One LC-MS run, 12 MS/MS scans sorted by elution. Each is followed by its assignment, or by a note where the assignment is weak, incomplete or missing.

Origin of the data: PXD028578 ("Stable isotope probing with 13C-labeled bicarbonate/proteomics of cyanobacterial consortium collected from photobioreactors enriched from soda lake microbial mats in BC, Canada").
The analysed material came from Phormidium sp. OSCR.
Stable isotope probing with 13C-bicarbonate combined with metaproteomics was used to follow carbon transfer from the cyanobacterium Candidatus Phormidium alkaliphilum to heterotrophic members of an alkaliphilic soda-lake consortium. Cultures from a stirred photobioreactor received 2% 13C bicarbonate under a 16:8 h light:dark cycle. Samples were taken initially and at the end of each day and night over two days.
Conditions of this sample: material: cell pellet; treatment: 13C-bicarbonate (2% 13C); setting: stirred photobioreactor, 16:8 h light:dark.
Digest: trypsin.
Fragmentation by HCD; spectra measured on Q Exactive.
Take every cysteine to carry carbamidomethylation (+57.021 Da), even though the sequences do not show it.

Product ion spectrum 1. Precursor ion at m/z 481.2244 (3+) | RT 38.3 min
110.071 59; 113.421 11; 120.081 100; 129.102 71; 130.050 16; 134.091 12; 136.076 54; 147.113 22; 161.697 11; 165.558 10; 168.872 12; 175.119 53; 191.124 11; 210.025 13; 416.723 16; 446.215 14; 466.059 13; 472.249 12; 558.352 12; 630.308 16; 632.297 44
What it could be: not identified

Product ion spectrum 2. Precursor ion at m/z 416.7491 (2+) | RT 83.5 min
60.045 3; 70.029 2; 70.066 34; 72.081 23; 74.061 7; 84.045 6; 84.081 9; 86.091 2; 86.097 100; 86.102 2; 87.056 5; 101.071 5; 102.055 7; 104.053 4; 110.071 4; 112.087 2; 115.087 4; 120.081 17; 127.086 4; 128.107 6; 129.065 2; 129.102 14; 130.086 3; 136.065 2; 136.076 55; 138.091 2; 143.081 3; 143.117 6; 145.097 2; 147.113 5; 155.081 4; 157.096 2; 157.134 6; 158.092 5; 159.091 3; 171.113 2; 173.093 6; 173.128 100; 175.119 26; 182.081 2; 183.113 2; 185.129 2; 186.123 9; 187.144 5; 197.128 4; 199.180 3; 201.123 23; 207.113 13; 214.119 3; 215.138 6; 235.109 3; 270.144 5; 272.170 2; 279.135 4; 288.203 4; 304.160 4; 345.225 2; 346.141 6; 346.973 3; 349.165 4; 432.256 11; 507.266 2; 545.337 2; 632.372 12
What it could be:
1) SISISVAR | 75%
Interpreted peaks: a1 60.045, Imm-V 72.081, Imm-L/I 86.097, Imm-R-NH3 112.087, internal-VA-CO 143.117, y1-NH3 158.092, internal-VA 171.113, a2 173.128, y1 175.119, b2-H2O 183.113, b2 201.123, b3-H2O 270.144, y3 345.225, y4 432.256, y5 545.337, y6 632.372

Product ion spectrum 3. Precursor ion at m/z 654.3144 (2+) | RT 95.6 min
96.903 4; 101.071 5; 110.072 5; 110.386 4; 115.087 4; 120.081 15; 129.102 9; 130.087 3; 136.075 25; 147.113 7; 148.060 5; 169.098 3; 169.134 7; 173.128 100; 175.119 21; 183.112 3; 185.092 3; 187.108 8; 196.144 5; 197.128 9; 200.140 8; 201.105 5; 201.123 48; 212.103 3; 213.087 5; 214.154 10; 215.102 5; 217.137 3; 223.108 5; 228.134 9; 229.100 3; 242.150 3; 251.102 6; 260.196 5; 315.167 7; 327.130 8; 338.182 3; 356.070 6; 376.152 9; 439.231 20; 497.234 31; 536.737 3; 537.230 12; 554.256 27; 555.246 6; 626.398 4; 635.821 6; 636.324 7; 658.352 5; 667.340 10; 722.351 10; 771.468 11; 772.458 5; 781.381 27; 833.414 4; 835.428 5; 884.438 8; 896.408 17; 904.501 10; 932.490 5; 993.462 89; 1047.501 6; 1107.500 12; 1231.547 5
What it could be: not identified

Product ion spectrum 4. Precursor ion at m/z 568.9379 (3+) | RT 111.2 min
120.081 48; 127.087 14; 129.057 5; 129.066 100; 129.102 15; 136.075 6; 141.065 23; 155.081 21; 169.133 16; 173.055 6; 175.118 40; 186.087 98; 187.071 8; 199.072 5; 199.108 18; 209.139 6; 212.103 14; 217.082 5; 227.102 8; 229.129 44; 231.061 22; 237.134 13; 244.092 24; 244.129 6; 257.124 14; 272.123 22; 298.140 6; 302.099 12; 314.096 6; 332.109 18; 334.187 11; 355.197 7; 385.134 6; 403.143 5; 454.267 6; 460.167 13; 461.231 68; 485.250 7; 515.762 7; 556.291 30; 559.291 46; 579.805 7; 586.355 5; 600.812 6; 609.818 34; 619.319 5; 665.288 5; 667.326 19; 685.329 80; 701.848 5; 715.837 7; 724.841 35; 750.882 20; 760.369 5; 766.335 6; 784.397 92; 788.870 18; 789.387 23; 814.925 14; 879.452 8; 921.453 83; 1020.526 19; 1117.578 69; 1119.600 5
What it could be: no reliable match

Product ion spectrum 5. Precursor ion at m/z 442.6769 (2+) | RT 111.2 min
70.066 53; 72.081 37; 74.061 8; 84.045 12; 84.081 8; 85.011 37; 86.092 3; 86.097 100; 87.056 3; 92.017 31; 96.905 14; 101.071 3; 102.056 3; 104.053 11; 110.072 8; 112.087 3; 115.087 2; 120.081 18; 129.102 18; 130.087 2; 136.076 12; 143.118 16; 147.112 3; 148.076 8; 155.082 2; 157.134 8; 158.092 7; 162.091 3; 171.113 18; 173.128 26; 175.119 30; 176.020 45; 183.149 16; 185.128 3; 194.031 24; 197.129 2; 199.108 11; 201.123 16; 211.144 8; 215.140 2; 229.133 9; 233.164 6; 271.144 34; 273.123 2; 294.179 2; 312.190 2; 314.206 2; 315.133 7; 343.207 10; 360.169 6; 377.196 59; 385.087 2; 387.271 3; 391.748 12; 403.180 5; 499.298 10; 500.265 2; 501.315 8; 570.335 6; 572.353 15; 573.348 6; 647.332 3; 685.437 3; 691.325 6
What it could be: no reliable match
Seems to contain ions of: TPLANLVR [z=2] - y1 175.119, b2 199.108, b3 312.190, y3 387.271, y4 501.315, y5 572.353, y6 685.437

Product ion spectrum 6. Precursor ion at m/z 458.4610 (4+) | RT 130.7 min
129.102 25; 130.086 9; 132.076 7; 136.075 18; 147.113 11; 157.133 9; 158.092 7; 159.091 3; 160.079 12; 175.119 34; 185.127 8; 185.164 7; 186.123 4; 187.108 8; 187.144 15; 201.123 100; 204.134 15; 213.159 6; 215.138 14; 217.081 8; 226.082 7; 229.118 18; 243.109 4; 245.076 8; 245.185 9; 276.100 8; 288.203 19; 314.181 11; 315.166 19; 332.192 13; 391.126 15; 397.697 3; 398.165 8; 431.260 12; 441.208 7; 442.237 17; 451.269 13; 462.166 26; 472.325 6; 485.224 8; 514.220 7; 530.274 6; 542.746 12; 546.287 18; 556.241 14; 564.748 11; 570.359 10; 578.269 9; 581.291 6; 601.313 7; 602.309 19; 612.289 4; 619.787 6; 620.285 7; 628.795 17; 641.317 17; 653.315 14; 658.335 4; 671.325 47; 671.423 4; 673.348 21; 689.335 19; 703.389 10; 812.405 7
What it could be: no peptide assigned

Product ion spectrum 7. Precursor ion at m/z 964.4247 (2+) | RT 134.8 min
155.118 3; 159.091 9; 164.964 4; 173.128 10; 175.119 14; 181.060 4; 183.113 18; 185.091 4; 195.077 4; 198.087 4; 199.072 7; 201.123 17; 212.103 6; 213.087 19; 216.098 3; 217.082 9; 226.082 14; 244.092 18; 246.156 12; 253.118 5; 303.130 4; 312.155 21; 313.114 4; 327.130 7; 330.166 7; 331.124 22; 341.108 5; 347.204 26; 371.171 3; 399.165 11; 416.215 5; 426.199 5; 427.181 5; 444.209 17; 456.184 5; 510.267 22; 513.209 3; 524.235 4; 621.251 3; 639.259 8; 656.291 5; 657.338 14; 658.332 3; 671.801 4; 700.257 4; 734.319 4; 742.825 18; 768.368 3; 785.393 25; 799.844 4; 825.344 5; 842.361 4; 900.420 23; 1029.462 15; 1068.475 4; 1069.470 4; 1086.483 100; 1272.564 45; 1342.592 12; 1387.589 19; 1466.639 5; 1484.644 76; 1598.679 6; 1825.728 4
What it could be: no peptide assigned

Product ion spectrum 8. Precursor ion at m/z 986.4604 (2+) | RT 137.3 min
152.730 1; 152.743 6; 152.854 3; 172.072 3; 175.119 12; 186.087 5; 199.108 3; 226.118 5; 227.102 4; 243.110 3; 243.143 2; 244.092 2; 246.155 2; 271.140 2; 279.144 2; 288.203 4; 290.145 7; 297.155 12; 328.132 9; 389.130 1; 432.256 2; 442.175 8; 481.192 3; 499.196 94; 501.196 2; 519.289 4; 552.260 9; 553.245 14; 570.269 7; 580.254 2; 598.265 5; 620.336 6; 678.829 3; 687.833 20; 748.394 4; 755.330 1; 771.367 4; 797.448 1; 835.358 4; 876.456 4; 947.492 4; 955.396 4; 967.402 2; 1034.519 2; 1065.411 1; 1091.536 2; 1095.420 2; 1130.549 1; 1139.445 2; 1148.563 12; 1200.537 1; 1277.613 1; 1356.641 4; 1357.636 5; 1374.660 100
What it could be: none found

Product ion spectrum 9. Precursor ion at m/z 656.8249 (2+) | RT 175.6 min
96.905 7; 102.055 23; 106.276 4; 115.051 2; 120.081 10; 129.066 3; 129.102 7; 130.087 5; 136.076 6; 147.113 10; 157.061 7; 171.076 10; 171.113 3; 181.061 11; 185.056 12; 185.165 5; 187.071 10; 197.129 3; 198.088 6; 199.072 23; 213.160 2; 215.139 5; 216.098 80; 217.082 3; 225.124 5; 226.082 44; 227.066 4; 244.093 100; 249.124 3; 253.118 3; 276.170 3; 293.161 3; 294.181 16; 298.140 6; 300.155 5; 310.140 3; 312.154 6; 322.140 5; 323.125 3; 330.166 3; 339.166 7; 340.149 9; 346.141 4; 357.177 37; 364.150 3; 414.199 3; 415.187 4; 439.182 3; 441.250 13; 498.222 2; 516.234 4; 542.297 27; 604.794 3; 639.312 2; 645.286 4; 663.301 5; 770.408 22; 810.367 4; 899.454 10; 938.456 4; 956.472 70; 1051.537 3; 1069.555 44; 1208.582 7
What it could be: none found

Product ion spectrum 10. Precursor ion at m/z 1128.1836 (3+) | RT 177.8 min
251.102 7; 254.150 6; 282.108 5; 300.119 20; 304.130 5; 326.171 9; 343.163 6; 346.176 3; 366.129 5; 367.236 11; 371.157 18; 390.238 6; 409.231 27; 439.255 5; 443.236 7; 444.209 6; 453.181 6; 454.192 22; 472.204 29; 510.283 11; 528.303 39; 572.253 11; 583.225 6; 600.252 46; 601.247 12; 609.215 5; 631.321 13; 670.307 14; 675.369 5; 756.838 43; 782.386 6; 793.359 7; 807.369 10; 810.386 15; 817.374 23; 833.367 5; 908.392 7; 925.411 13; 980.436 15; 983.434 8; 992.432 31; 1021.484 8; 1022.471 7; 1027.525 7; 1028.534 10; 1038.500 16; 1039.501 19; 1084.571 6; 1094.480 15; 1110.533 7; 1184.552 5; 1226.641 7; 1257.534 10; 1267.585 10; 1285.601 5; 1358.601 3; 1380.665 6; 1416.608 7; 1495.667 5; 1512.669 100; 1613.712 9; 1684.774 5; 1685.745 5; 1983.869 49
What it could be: none found

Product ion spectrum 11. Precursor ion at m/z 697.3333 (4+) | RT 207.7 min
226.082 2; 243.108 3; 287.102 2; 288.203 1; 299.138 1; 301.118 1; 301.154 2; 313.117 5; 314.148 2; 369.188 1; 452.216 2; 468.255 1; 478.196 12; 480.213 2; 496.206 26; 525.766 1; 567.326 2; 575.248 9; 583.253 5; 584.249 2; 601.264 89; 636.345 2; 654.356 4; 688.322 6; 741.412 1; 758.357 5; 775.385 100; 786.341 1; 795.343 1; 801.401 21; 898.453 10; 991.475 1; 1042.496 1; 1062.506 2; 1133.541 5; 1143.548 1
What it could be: no confident match

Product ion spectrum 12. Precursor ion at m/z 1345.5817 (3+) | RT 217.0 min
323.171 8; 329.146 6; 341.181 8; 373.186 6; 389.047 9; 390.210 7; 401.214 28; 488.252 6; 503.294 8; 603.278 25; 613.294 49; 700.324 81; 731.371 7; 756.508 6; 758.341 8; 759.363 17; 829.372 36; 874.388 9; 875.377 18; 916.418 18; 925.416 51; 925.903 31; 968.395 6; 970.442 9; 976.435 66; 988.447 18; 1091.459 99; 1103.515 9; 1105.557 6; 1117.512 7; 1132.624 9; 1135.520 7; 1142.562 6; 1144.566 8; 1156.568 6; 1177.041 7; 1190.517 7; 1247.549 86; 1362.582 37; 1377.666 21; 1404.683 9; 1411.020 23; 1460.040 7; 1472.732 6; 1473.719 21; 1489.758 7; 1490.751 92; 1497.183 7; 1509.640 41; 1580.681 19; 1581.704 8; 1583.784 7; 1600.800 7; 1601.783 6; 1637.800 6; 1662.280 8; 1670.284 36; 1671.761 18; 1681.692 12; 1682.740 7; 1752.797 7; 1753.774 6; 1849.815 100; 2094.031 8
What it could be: none found